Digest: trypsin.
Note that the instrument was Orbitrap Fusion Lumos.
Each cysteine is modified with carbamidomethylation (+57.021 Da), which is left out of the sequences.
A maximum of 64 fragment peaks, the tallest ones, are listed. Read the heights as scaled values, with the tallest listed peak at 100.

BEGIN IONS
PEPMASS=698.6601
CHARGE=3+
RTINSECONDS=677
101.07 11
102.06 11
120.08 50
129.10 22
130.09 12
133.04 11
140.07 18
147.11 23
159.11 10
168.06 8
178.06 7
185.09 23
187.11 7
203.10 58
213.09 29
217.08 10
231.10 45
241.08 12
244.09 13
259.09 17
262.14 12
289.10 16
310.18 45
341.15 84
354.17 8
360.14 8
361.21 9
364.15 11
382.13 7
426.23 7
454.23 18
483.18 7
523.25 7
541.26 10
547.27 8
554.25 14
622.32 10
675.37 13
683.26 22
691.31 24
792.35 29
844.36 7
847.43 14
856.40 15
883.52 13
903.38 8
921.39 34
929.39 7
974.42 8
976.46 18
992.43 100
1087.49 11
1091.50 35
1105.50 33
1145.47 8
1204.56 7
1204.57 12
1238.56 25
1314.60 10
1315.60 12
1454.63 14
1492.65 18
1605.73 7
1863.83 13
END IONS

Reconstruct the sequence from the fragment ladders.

The precursor appears at m/z 698.6601 with charge 3+; its neutral mass is 2092.958 Da.

y ladder (C-terminus first), start = water + proton (19.018):
y1 147.11: +128.09 = K
y2 310.18: +163.07 = Y
y4 554.25: +244.07 = maybe D + E, or M(+15.99) + P; order not shown
y5 691.31: +137.06 = H
y6 792.35: +101.04 = T
y7 921.39: +129.04 = E
y8 992.43: +71.04 = A
y9 1091.50: +99.07 = V
y10 1238.56: +147.06 = F
y12 1454.63: +216.07 = maybe D + T, or E + S; order not shown
Subtract the last y ion from the whole peptide (MH+): 639.34 = a gap (residues unknown)

The b series goes from the N-terminus, and its starting value is a proton (1.007):
b2 213.09: +212.08 = maybe D + P; order not shown
b3 341.15: +128.06 = Q
b4 454.23: +113.08 = L/I
b5 541.26: +87.03 = S
b 856.40: +315.14 = maybe E + W; order not shown

Given the precursor mass, the b ion at 541.26 and the y ion at 1454.63 break bonds that are 99.08 apart: V

These singly charged ions give only part of the sequence: [gap 212.08]QLSV[gap 216.07]FVAETH[gap 244.07]YK. I and L are not distinguished.

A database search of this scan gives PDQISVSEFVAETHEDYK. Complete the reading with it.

212.08 Da is PD, whose residues add up to 212.080.
216.07 Da is SE, whose residues add up to 216.075.
244.07 Da is ED, whose residues add up to 244.070.
Its calculated mass is 2092.959 Da, and the precursor gives 2092.958.

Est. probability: 0.99
Fragment ions: 101.07 is imm. Q; 102.06 is imm. E; 120.08 is imm. F; 129.10 is y1-H2O; 130.09 is y1-NH3; 147.11 is y1; 159.11 is internal-SV-CO; 185.09 is a2; 187.11 is internal-SV; 203.10 is internal-ET-CO; 213.09 is b2; 217.08 is internal-SE; 231.10 is internal-ET; 244.09 is internal-DQ; 310.18 is y2; 341.15 is b3; 364.15 is internal-SEF; 382.13 is internal-HED; 426.23 is a4; 454.23 is b4; 483.18 is internal-THED; 523.25 is b5-H2O; 541.26 is b5; 554.25 is y4; 622.32 is b6-H2O; 691.31 is y5; 792.35 is y6; 856.40 is b8; 903.38 is y7-H2O; 921.39 is y7; 974.42 is b17++; 992.43 is y8; 1091.50 is y9; 1238.56 is y10; 1454.63 is y12